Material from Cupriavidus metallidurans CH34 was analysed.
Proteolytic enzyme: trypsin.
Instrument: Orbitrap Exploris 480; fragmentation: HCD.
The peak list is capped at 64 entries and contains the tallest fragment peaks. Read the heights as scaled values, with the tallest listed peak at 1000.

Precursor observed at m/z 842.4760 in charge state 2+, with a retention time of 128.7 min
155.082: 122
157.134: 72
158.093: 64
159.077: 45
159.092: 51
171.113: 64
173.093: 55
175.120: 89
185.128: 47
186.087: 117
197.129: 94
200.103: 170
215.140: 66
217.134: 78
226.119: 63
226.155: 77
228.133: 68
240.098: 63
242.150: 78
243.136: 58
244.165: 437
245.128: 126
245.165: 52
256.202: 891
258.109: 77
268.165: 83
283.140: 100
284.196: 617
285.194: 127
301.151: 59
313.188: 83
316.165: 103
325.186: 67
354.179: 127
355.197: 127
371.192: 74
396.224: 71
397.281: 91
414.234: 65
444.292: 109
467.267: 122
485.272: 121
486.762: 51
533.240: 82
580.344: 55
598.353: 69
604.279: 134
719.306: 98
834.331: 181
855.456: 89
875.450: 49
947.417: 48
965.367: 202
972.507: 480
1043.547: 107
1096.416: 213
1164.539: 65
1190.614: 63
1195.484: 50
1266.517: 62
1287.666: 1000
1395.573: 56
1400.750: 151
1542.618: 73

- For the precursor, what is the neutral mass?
  Neutral mass: 1682.937 Da; formula: (m/z − 1.00728) × 2.

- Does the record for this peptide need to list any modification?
  Yes, it bears carbamidomethylation on the N-terminus.

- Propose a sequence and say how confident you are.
  [Carbamidomethyl]-LIIPFAPGGTTDIVGR
Match confidence: 85%
Next best: none of these 15%

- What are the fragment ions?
  155.082 (int(PG)) | 158.093 (y1-NH3+) | 159.077 (int(GT)) | 171.113 (b1+) | 175.120 (y1+) | 217.134 (int(PF-CO)) | 226.119 (int(APG)) | 245.128 (int(PF)) | 256.202 (a2+) | 283.140 (int(APGG)) | 284.196 (b2+) | 316.165 (int(PFA)) | 397.281 (b3+) | 444.292 (y4+) | 486.762 (y10++) | 875.450 (y9+) | 972.507 (y10+) | 1043.547 (y11+) | 1190.614 (y12+) | 1287.666 (y13+) | 1400.750 (y14+)